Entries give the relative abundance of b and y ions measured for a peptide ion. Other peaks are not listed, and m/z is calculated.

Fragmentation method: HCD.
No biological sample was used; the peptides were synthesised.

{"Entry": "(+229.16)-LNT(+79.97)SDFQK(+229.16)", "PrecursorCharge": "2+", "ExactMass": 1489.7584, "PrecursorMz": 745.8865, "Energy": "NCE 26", "peaks": [[343.25, 380, "b1"], [376.28, 490, "y1"], [457.30, 250, "b2"], [504.33, 160, "y2"], [638.31, 200, "b3"], [651.40, 999, "y3"], [766.43, 150, "y4"], [840.37, 410, "b5"], [853.46, 979, "y5"], [987.44, 50, "b6"], [1034.48, 30, "y6"], [1115.50, 70, "b7"], [1148.52, 50, "y7"]]}

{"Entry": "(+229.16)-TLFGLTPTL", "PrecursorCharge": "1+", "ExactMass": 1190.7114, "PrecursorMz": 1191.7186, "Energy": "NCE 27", "peaks": [[330.20, 50, "y3"], [331.22, 40, "b1"], [431.25, 30, "y4"], [444.30, 100, "b2"], [591.37, 170, "b3"], [648.39, 130, "b4"], [748.42, 20, "y7"], [761.48, 400, "b5"], [861.51, 20, "y8"], [862.52, 999, "b6"], [1060.62, 70, "b8"]]}

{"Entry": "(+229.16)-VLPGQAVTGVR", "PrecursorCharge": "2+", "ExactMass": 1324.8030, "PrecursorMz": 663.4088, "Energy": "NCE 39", "peaks": [[175.12, 260, "y1"], [274.19, 20, "y2"], [329.24, 999, "b1"], [331.21, 50, "y3"], [432.26, 50, "y4"], [442.32, 599, "b2"], [442.75, 40, "y9(2+)"], [499.29, 10, "y10(2+)"], [531.32, 30, "y5"], [596.40, 40, "b4"], [602.36, 40, "y6"], [724.46, 80, "b5"], [730.42, 20, "y7"], [787.44, 50, "y8"], [795.49, 130, "b6"], [884.49, 559, "y9"], [894.56, 40, "b7"], [995.61, 20, "b8"], [997.58, 230, "y10"], [1052.63, 30, "b9"]]}

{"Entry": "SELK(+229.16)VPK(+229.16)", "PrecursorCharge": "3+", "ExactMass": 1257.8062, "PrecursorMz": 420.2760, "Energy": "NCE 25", "peaks": [[217.08, 180, "b2"], [237.17, 140, "y2(2+)"], [330.17, 50, "b3"], [344.22, 330, "b4(2+)"], [376.28, 70, "y1"], [393.75, 50, "b5(2+)"], [442.28, 10, "b6(2+)"], [465.33, 60, "y4(2+)"], [473.33, 999, "y2"], [521.87, 60, "y5(2+)"], [572.40, 40, "y3"], [687.42, 180, "b4"], [786.49, 40, "b5"]]}

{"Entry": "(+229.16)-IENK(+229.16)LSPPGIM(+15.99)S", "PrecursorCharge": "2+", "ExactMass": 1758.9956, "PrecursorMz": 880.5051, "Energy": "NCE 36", "peaks": [[253.09, 120, "y2"], [343.25, 180, "b1"], [366.17, 10, "y3"], [472.30, 390, "b2"], [520.24, 170, "y5"], [572.36, 999, "b6(2+)"], [586.34, 70, "b3"], [617.30, 549, "y6"], [620.89, 150, "b7(2+)"], [669.41, 40, "b8(2+)"], [697.92, 789, "b9(2+)"], [704.33, 20, "y7"], [754.47, 390, "b10(2+)"], [827.98, 60, "b11(2+)"], [943.60, 220, "b4"], [1056.68, 250, "b5"], [1143.71, 440, "b6"], [1240.77, 20, "b7"], [1394.84, 30, "b9"], [1507.92, 10, "b10"]]}